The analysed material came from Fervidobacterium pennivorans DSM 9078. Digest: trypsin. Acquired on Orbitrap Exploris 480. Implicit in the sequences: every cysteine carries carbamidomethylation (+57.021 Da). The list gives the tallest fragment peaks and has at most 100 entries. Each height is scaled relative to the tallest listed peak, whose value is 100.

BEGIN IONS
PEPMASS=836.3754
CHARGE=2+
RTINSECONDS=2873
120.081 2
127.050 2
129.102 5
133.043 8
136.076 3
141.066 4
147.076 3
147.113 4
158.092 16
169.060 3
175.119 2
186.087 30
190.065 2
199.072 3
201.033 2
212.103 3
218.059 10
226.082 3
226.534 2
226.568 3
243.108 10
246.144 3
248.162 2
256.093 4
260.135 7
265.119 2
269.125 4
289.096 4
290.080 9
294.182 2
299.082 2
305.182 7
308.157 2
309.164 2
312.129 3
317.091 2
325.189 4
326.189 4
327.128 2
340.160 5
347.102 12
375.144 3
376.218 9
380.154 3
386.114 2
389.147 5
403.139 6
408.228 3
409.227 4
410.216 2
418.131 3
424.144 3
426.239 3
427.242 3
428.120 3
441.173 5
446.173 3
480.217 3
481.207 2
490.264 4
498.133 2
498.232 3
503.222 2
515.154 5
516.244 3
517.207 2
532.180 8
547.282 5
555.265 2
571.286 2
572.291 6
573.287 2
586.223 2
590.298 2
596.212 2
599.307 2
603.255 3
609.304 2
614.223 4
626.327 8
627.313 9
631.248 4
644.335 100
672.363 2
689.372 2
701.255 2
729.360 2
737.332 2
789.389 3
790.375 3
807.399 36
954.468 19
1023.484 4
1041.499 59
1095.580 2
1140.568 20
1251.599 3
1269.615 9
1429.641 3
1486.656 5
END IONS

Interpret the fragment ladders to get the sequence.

The precursor sits at m/z 836.3754 with charge 2+, so the neutral mass is 1670.736 Da.

y ions read from the C-terminal end; the starting point is water plus a proton (19.018):
y1 147.113: +128.095 = K
y2 248.162: +101.049 = T
y3 305.182: +57.020 = G
y4 376.218: +71.036 = A
y5 490.264: +114.046 = N
y6 547.282: +57.018 = G
y7 644.335: +97.053 = P
y8 807.399: +163.064 = Y
y9 954.468: +147.069 = F
y10 1041.499: +87.031 = S
y11 1140.568: +99.069 = V
y12 1269.615: +129.047 = E
y13 1429.641: +160.026 = C(+57.02)
y14 1486.656: +57.015 = G
From the last y ion to the whole peptide (MH+): 185.09 = a gap consistent with A + N, or G + Q

b series, reading in from the N-terminus, initial value a proton (1.007):
b2 186.087: +185.080 = a gap consistent with A + N, or G + Q
b3 243.108: +57.021 = G
b4 403.139: +160.031 = C(+57.02)
b5 532.180: +129.041 = E
b6 631.248: +99.068 = V

What the steps support is [185.080 Da]GCEVSFYPGNAGTK; they leave the rest open.

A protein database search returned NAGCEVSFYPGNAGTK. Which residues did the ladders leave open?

Gap 185.080 -> NA (185.080)
Its calculated mass is 1670.736 Da, and the precursor gives 1670.736.

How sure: 0.99
Ion assignments: {"immonium F": 120.081, "y1-H2O": 129.102, "immonium C(cam)": 133.043, "immonium Y": 136.076, "y1": 147.113, "a2": 158.092, "b2-NH3": 169.060, "b2": 186.087, "internal GC-CO": 190.065, "internal GC": 218.059, "b3-NH3": 226.082, "b3": 243.108, "y2": 248.162, "internal PGN": 269.125, "internal AGC": 289.096, "internal CE": 290.080, "y3": 305.182, "internal PGNA": 340.160, "internal GCE": 347.102, "a4": 375.144, "y4": 376.218, "b4-NH3": 386.114, "internal CEV": 389.147, "b4": 403.139, "internal GCEV": 446.173, "y5": 490.264, "internal PGNAGT": 498.232, "b5-NH3": 515.154, "b5": 532.180, "y6": 547.282, "a6": 603.255, "b6-NH3": 614.223, "y7-H2O": 626.327, "y7-NH3": 627.313, "b6": 631.248, "y7": 644.335, "b7-NH3": 701.255, "y8-H2O": 789.389, "y8-NH3": 790.375, "y8": 807.399, "y9": 954.468, "y10-H2O": 1023.484, "y10": 1041.499, "y11": 1140.568, "y12-H2O": 1251.599, "y12": 1269.615, "y13": 1429.641, "y14": 1486.656}